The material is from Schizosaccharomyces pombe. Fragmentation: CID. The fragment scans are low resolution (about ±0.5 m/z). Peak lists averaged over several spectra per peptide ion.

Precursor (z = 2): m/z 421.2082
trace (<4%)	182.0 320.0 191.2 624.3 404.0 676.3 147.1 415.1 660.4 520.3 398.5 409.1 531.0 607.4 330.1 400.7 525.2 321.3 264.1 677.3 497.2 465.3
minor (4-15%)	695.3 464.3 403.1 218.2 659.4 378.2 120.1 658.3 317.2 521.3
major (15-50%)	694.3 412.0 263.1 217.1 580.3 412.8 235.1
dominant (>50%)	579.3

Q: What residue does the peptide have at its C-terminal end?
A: Lysine, symbol K.

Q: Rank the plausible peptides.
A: FDDFVAK
Assignment confidence: 99%

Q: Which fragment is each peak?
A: 147.1: y1; 317.2: y3; 464.3: y4; 579.3: y5; 694.3: y6; 263.1: b2; 378.2: b3; 525.2: b4; 624.3: b5; 676.3: y6-H2O; 235.1: a2; 497.2: a4; 412.0: parent-H2O++; 465.3: y4 isotope; 580.3: y5 isotope

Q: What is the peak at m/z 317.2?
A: What appears at m/z 317.2 is y3, namely the last 3 residues (VAK), charge 1+.

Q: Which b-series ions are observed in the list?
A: b2, b3, b4 and b5.

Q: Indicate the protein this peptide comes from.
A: Probable acetylornithine aminotransferase, mitochondrial (arg1, O74548), residues 361 to 367.

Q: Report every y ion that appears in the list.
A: y1, y3, y4, y5 and y6.